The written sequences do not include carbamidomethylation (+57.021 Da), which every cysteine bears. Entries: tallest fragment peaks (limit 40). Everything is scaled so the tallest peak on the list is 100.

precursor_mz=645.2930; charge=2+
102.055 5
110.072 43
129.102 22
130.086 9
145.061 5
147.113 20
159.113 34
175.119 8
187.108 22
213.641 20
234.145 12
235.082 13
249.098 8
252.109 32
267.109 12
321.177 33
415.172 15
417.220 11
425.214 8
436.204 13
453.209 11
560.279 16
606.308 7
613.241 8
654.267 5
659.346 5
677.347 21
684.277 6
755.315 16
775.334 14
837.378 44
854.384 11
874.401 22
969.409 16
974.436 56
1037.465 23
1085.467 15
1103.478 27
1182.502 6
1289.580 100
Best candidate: SVEHCAAVDSSK
Confidence: 0.99
Calculated monoisotopic mass: 1288.5718 Da; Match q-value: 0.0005; Stretches of unproven order: S1-V2
Matched peaks:
  102.06 imm. E
  110.07 imm. H
  129.10 y1-H2O
  130.09 y1-NH3
  147.11 y1
  159.11 a2
  187.11 b2
  234.15 y2
  249.10 internal-EH-H2O
  267.11 internal-EH
  321.18 y3
  425.21 a4
  436.20 y4
  453.21 b4
  606.31 y6
  613.24 b5
  677.35 y7
  684.28 b6
  755.32 b7
  837.38 y8
  854.38 b8
  969.41 b9
  974.44 y9
  1085.47 y10-H2O
  1103.48 y10
  1289.58 p

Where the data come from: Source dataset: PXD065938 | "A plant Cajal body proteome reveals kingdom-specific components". The sample was taken from Nicotiana benthamiana. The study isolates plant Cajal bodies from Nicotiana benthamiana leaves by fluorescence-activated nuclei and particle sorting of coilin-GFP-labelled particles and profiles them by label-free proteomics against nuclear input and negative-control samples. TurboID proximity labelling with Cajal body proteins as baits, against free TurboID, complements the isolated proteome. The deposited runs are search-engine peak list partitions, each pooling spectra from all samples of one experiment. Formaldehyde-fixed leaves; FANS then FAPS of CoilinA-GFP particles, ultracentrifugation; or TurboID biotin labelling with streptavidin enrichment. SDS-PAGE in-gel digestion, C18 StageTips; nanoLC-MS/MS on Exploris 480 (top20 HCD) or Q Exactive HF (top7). The sample: material: leaf; extract: streptavidin-enriched biotinylated proteins; treatment: biotin labelling; method: Q Exactive HF, top7; pooled peak list. Proteolysis was carried out with trypsin. The peak lists were processed by MaxQuant, which moves fragments of known charge to their 1+ m/z.